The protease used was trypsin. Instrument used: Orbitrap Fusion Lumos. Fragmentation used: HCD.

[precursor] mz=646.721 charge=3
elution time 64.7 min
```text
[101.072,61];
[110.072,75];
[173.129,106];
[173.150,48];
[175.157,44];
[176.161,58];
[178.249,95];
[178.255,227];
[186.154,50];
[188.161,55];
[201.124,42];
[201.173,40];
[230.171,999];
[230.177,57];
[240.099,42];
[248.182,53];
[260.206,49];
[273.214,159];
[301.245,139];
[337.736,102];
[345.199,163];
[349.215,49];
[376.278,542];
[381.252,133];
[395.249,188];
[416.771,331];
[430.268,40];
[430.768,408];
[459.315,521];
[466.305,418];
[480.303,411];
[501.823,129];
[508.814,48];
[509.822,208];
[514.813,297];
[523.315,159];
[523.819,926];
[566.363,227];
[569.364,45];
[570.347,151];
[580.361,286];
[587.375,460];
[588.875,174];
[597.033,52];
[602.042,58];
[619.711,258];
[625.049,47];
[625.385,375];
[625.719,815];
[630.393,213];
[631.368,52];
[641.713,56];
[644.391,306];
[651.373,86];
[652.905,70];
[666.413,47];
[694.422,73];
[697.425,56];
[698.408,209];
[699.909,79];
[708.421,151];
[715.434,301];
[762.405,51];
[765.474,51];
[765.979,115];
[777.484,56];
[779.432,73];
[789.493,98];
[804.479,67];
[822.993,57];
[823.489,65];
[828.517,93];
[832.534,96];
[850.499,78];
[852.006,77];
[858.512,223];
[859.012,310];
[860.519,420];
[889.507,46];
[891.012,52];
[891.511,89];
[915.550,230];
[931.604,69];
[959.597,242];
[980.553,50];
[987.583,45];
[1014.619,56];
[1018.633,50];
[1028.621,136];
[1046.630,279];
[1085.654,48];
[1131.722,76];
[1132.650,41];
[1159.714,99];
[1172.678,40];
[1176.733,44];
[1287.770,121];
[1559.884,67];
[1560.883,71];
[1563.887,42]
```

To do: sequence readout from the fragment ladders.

The 3+ precursor ion, m/z 646.721, has neutral mass 1937.141 Da.

y series read C-terminus first; origin at water plus a proton (19.018):
y1 376.278: +357.260 = K(+229.16)
y2 523.315: +147.037 = M(+15.99)
y3 651.373: +128.058 = Q
y4 779.432: +128.059 = Q
Remaining mass between the last y ion and MH+: 1158.72 = residues left unassigned

b ions: N-terminus first, starting mass one proton (1.007):
b1 345.199: +344.192 = D with the terminal +229.16
b3 789.493: +444.294 = a gap (could be K(+229.16) + S, in either order)
b5 959.597: +170.104 = a gap (could be A + V, or G + L/I, in either order)
b6 1046.630: +87.033 = S
b7 1159.714: +113.084 = L/I
b8 1287.770: +128.056 = Q
From the final b ion to the full peptide (MH+, water subtracted): 632.37 = residues left unassigned

Putting the steps together: [TMT6plex]-D[444.294][170.104]SLQQM[Oxidation]K[TMT6plex]. This is not a full sequence. Any L could be I.

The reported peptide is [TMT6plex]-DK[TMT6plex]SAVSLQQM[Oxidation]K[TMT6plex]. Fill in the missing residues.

K[TMT6plex]S accounts for the 444.294 gap (calc. 444.290).
AV accounts for the 170.104 gap (calc. 170.106).
Peptide mass: 1937.122 Da (calculated).

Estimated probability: 99%
Ion assignments:
101.072 → Imm-Q
230.171 → cleaved tag
345.199 → b1
376.278 → y1
395.249 → b3 2+
430.768 → b4 2+
459.315 → y2-CH4SO
480.303 → b5 2+
514.813 → b6-H2O 2+
523.315 → y2
523.819 → b6 2+
580.361 → b7 2+
587.375 → y3-CH4SO
625.385 → precursor-CH4SO 3+
625.719 → precursor-CH4SO 3+ M+1
644.391 → b8 2+
651.373 → y3
699.909 → b9-NH3 2+
708.421 → b9 2+
715.434 → y4-CH4SO
762.405 → y4-NH3
779.432 → y4
789.493 → b3
828.517 → y5-CH4SO
915.550 → y6-CH4SO
931.604 → a5
959.597 → b5
1014.619 → y7-CH4SO
1018.633 → a6
1028.621 → b6-H2O
1046.630 → b6
1085.654 → y8-CH4SO
1131.722 → a7
1159.714 → b7
1287.770 → b8